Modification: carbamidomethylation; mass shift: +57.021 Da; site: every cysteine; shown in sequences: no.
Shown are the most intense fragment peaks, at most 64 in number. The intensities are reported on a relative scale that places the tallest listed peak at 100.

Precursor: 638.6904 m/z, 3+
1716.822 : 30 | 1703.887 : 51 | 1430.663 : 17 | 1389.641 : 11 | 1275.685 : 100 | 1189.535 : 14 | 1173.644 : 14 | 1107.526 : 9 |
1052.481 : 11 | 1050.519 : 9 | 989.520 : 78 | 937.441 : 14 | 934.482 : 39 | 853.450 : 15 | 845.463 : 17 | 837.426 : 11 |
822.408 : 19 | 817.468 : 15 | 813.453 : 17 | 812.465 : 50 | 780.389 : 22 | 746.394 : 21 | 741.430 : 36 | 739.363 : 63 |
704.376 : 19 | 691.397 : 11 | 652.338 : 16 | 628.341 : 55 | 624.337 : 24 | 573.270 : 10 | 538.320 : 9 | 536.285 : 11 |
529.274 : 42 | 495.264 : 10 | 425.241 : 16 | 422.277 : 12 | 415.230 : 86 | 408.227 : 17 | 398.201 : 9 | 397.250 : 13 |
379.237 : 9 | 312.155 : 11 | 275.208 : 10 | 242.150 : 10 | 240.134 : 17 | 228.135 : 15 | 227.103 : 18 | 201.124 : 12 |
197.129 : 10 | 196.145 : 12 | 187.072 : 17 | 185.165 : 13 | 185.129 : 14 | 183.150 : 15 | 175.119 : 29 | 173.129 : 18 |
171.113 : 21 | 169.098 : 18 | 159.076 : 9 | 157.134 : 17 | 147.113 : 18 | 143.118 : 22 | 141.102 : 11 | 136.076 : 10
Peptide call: LAAQHGPAVSGLALVNPGNK
Estimated confidence: high, 99%
Formula: C84H140N26O25
Monoisotopic mass: 1913.0483 Da
Error: +0.6 ppm
Intensity explained: 35%
Cleavages seen: 10 of 19
Source protein: Thermostable monoacylglycerol lipase (SRIMR7_30395, A0ABY3Z827)
Position in protein: 102-121
Observed mass: 1913.049 Da
Peak labels:
ion	m/z
y1	147.113
a2	157.134
b2	185.129
int. GLA	242.150
y4-NH3	398.201
y4	415.230
b11++	495.264
y5	529.274
y6	628.341
y7	741.430
b8	746.394
y8	812.465
a9	817.468
b9	845.463
b11	989.520
b13	1173.644

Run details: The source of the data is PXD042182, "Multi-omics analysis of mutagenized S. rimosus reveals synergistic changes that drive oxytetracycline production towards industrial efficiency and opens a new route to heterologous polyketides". Origin (species): Streptomyces rimosus subsp. rimosus. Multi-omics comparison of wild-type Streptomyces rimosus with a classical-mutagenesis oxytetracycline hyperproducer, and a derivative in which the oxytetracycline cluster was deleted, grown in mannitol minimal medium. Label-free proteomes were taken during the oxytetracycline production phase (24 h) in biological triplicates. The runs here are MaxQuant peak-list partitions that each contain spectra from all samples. Experimental condition: material: cells. Digestion protease: trypsin. These spectra were measured on Q Exactive HF. The peak lists were processed by MaxQuant, which moves fragments of known charge to their 1+ m/z.